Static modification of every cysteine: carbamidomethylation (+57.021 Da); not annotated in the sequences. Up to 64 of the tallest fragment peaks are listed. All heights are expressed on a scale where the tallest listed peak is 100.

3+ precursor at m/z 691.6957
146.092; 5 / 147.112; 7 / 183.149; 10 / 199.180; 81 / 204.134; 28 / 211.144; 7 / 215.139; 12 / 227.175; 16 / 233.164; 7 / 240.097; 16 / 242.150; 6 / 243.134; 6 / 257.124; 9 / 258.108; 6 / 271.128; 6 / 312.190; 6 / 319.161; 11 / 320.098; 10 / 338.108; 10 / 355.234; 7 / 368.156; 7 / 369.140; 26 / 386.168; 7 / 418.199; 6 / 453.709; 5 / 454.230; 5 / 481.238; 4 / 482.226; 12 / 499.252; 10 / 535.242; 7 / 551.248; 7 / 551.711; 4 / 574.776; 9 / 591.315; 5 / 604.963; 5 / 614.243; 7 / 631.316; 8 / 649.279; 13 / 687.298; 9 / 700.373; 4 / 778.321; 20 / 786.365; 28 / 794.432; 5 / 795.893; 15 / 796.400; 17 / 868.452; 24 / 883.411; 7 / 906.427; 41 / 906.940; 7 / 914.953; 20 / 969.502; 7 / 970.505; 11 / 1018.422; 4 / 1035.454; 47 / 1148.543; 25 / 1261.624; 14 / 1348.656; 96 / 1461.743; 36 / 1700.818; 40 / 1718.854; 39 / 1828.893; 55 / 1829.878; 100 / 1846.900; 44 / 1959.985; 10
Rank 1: IIQQEISLIEKENSEN[+0.9840]GK [99%]
Monoisotopic mass: 2072.0637 Da | Mass error: +0.7 ppm | Matched intensity: 75% | Backbone bonds with an ion: 15 of 17 | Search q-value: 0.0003 | Protein: Dipeptidyl-peptidase (SAMN05444388_103407, A0A1M5LBB3) | Residues the ladder does not order: N13-E15
What each peak is: y1 = 147.11, y2 = 204.13, y3 = 319.16, y6 = 649.28, y7 = 778.32, y8(2+) = 453.71, y9 = 1035.45, y10 = 1148.54, y10(2+) = 574.78, y11 = 1261.62, y11(2+) = 631.32, y12 = 1348.66, y13 = 1461.74, y14(2+) = 795.89, y15 = 1718.85, y16 = 1846.90, y17 = 1959.99, b2 = 227.18, b3 = 355.23, y9-NH3 = 1018.42, y15-H2O = 1700.82, y16-H2O = 1828.89, y16-NH3 = 1829.88, y16-H2O(2+) = 914.95, b7-H2O = 794.43, a2 = 199.18, internal EI-CO = 215.14, internal QE-H2O = 240.10, internal IQ = 242.15, internal EI = 243.13, internal QQ = 257.12, internal QE = 258.11, internal QQE-H2O = 368.16, internal QQE = 386.17, internal IQQE = 499.25, y14(2+) 13C = 796.40

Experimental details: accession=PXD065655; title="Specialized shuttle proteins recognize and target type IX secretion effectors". The sample was obtained from Flavobacterium johnsoniae. Recorded for this sample: strain: CJ1827 (streptomycin-resistant derivative of ATCC 17061); material: cell lysate; medium: Casitone Yeast Extract (CYE); extract: anti-GFP co-immunoprecipitation after DSSO cross-linking. The proteins had been digested by trypsin. Acquired on Q Exactive Plus. Processing: isotope clusters collapsed and converted to charge 1; other peaks left as measured.